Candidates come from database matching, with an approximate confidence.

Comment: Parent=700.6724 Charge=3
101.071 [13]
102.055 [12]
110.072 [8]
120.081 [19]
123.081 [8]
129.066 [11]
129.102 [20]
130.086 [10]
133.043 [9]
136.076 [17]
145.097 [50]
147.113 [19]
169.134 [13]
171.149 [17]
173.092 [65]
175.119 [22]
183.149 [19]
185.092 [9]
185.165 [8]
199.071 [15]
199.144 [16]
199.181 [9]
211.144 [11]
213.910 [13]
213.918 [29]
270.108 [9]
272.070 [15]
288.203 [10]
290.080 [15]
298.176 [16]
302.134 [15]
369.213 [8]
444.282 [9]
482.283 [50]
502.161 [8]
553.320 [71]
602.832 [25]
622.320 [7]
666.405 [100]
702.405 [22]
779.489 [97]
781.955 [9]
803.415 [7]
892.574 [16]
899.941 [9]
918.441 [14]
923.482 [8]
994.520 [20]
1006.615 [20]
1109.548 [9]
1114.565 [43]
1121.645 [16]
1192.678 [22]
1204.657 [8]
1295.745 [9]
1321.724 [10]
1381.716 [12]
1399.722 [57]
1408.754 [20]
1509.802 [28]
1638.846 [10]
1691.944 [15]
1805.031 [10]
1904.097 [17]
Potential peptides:
- TAEC[Carbamidomethyl]ETSEADNILLAGHLR, probability 0.99
Molecular formula: C86H142N26O33S
Monoisotopic mass: 2098.9953 Da
Bond coverage: 16 of 18
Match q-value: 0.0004
Taxon: Homo sapiens
Precursor neutral mass: 2098.995 Da
Residues whose order the peaks leave open: T1-A2, G16-H17
Labelled peaks:
internal AG-CO 101.071
imm E 102.055
imm H 110.072
internal AG 129.066
imm C(cam) 133.043
a2 145.097
b2 173.092
y1 175.119
internal EC[Carbamidomethyl]-H2O 272.070
y2 288.203
internal EC[Carbamidomethyl] 290.080
b3 302.134
y4 482.283
y5 553.320
y6 666.405
y7 779.489
y8 892.574
y16^2+ 899.941
y9 1006.615
y10 1121.645
y11 1192.678
y12 1321.724
y13 1408.754
y14 1509.802
y15 1638.846

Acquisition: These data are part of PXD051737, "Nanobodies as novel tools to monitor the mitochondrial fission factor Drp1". The analysed material came from Homo sapiens. Recorded for this sample: strain: HEK293; material: cell lysate pull-down (bound fraction); extract: nanotrap immunoprecipitation. The enzyme used for digestion was trypsin. MS instrument: Q Exactive HF. Where isotope peaks gave a fragment's charge, it was converted to its singly charged m/z.